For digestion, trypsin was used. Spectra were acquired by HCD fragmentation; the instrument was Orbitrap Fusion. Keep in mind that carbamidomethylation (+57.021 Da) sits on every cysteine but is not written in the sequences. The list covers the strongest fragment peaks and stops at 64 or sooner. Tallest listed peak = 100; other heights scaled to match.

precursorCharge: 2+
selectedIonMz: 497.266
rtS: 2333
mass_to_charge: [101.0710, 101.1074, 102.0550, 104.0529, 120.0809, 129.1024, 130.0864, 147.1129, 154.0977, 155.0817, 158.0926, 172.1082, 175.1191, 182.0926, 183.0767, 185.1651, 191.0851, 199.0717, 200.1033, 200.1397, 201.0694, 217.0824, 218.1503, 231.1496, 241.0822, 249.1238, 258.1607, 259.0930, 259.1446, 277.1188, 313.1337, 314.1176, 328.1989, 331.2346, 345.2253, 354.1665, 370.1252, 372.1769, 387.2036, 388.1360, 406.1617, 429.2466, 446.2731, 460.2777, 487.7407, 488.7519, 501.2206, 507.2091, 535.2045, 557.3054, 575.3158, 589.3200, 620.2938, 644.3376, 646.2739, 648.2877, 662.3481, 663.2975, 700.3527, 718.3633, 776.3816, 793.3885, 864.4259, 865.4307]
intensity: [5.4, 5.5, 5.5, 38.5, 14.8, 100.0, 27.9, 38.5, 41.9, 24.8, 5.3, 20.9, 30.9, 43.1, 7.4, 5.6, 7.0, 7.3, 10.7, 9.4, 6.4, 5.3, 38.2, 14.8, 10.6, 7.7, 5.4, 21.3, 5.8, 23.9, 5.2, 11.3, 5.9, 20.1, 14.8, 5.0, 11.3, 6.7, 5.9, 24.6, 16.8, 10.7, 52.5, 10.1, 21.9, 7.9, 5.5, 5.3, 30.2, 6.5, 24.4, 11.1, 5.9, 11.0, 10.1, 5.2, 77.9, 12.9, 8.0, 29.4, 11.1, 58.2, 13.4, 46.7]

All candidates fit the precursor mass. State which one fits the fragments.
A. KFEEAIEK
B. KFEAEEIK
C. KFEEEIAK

Option C.

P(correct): 99%
Labelled peaks: 147.1129 = y1, 218.1503 = y2, 331.2346 = y3, 460.2777 = y4, 589.3200 = y5, 718.3633 = y6, 865.4307 = y7, 663.2975 = b5, 776.3816 = b6, 129.1024 = y1-H2O, 130.0864 = y1-NH3, 200.1397 = y2-H2O, 700.3527 = y6-H2O, 258.1607 = b2-H2O, 259.1446 = b2-NH3, 387.2036 = b3-H2O, 646.2739 = b5-NH3, 101.1074 = a1, 488.7519 = parent-NH3 2+, 354.1665 = internal-EEI-H2O, 370.1252 = internal-EEE-H2O, 372.1769 = internal-EEI, 388.1360 = internal-EEE, 406.1617 = internal-FEE, 501.2206 = internal-EEEI, 535.2045 = internal-FEEE, 102.0550 = imm E, 120.0809 = imm F
Looks chimeric with: QAMSETGIR/2 at m/z 496.74, with 175.1191 = y1, 200.1033 = b2, 345.2253 = y3, 446.2731 = y4, 575.3158 = y5, 662.3481 = y6, 793.3885 = y7, 864.4259 = y8